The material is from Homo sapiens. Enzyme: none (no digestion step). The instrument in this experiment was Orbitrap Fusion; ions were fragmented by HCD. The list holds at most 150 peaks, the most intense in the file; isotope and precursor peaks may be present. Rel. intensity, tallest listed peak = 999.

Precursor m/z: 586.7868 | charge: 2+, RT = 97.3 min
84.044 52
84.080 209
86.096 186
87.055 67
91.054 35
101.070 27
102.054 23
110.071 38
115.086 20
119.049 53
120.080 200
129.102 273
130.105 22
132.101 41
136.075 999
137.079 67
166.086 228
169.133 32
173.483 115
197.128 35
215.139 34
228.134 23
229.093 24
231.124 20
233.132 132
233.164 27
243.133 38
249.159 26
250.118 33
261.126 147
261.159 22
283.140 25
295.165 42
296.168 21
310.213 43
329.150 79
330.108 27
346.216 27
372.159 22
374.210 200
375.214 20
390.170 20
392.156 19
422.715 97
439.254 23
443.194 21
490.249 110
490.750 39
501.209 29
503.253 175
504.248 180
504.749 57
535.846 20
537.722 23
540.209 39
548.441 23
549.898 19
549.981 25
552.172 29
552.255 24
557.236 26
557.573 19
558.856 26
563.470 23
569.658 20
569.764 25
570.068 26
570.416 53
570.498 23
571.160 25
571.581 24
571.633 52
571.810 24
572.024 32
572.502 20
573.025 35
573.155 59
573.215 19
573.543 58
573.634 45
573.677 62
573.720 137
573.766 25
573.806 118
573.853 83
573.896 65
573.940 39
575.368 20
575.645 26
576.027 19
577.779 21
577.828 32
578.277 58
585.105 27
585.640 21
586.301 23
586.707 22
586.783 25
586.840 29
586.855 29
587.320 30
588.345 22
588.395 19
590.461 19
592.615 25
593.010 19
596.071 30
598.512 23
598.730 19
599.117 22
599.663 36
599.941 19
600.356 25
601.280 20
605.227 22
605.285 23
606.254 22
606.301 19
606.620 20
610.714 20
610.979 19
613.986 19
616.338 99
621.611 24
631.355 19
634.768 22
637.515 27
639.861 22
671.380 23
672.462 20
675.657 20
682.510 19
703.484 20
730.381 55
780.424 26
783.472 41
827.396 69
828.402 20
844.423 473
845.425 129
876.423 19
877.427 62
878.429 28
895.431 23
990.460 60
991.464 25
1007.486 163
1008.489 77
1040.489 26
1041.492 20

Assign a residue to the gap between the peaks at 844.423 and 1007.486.
It works out to 163.063, which fits tyrosine (Y) (residue mass 163.063).

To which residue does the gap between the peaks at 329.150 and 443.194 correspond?
The residue matching the gap of 114.044 is asparagine (N), residue mass 114.043.

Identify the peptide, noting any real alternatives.
M[Oxidation]LIEINNYF
P(correct): 99%

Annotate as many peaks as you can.
- 136.08: immonium Y
- 844.42: b7
- 166.09: y1
- 120.08: immonium F
- 374.21: b3
- 86.10: immonium L/I
- 503.25: b4
- 1007.49: b8
- 261.13: b2
- 233.13: a2
- 845.43: b7 isotope
- 616.34: b5
- 329.15: y2
- 1008.49: b8 isotope
- 827.40: b7-NH3
- 87.06: immonium N
- 137.08: immonium Y isotope
- 990.46: b8-NH3
- 578.28: precursor-NH3++
- 730.38: b6
- 84.04: immonium E-H2O
- 310.21: b3-CH4SO
- 540.21: y4-NH3
- 243.13: IE internal
- 197.13: b2-CH4SO
- 215.14: IE-CO internal
- 346.22: a3
- 780.42: b7-CH4SO
- 557.24: y4
- 586.78: precursor++
- 991.46: b8-NH3 isotope
- 229.09: NN internal
- 102.05: immonium E
- 228.13: IN internal
- 439.25: b4-CH4SO
- 588.35: a5
- 577.78: precursor-H2O++
- 443.19: y3
- 375.21: b3 isotope
- 828.40: b7-NH3 isotope
- 392.16: NNY internal